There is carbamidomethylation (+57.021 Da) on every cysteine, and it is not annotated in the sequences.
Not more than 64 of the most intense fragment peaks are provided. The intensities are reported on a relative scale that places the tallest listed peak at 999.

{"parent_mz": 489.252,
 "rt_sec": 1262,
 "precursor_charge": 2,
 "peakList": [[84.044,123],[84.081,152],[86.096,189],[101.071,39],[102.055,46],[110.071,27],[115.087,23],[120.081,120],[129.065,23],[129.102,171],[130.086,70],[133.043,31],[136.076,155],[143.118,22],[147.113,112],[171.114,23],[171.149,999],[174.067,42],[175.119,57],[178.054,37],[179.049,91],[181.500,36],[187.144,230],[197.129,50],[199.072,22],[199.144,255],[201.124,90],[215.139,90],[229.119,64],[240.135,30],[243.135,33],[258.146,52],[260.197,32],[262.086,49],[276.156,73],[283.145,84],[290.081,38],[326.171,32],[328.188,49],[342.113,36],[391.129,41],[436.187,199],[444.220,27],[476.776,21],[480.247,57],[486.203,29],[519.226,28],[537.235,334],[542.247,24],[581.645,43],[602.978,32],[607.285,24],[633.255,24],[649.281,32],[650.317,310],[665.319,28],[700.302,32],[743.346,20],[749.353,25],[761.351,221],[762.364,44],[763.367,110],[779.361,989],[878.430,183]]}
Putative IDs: {"VVELTCEK": "confident, 99%"}
PTMs: only the fixed ones
Intensity explained: 79%
Cleavages seen: 7 of 7
From protein: 1-deoxy-D-xylulose-5-phosphate reductoisomerase (KIW84_041834, A0A9D4XDR1)
Taxon: Pisum sativum
Observed mass: 976.489 Da
Order not shown by the fragments: none
Peak identities: immonium E-18 84.044 | immonium K-17 84.081 | immonium L/I 86.096 | immonium E 102.055 | y1-18 129.102 | y1-17 130.086 | immonium C(cam) 133.043 | y1 147.113 | a2 171.149 | int. LT-28 187.144 | int. LT-18 197.129 | b2 199.144 | int. VE-28 201.124 | int. LT 215.139 | int. VE 229.119 | int. EL 243.135 | y2-18 258.146 | int. TC 262.086 | y2 276.156 | int. CE 290.081 | b3 328.188 | int. TCE 391.129 | y3 436.187 | p-18^2 480.247 | y4-18 519.226 | y4 537.235 | y5 650.317 | y6-18 761.351 | y6 779.361 | y7 878.430

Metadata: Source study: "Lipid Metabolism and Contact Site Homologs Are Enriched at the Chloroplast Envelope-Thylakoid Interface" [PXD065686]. The sample originates from Lathyrus oleraceus. The study asks how lipids move from the chloroplast envelope to the thylakoid membrane, testing for direct membrane contacts. Pea chloroplast membranes were split into inner envelope and thylakoid fractions and then separated on continuous sucrose gradients. Serial gradient fractions were profiled by proteomics to find proteins enriched in an intermediate-density membrane population. Sample details: material: chloroplast membrane fraction; extract: sucrose gradient membrane fraction, in-gel tryptic digest. Digestion of the proteins employed trypsin. Data acquired on Orbitrap Eclipse.